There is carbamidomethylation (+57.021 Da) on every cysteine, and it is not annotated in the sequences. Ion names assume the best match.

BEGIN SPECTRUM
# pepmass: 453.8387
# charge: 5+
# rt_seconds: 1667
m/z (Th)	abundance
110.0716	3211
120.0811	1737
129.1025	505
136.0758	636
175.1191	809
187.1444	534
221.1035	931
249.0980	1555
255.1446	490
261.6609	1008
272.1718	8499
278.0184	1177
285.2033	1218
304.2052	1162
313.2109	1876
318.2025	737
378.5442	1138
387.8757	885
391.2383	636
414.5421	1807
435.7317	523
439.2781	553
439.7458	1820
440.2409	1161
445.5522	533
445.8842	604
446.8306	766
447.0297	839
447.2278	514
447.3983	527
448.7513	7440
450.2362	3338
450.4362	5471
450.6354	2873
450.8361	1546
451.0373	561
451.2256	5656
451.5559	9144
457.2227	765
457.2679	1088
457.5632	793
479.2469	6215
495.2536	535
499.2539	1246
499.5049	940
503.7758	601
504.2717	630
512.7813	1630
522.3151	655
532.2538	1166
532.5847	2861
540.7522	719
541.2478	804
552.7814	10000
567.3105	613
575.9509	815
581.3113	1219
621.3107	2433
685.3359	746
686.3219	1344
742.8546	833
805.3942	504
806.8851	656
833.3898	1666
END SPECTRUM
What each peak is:
175.12,y1
272.17,y2
435.73,y7++
479.25,y8++
552.78,y9++
621.31,y10++
414.54,y10+++
685.34,y11++
742.85,y12++
806.89,y13++
575.95,y14+++
285.20,b2
439.28,b4
391.24,b7++
448.75,b8++
512.78,b9++
581.31,b10++
387.88,b10+++
255.14,y2-NH3
522.32,b5-H2O
261.66,b5-H2O++
318.20,b6-H2O++
439.75,b8-H2O++
440.24,b8-NH3++
503.78,b9-H2O++
504.27,b9-NH3++
450.24,prec-H2O^5
450.44,prec-NH3^5
110.07,imm H
120.08,imm F
450.64,prec-NH3^5 isotope
450.84,prec-NH3^5 2nd isotope
451.04,prec-NH3^5 3rd isotope
What it could be:
1. RKPGTLQDQHFSQANREPR [confident]
Elemental formula: C95H153N35O30 | Mass error: +2.1 ppm | Protein's organism: Homo sapiens | Neutral mass: 2264.157 Da | Residues whose order the peaks leave open: R1-K2, P3-G4, Q13-E17

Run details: Organism: Homo sapiens. Digestion: trypsin. Peptide fragmentation: HCD.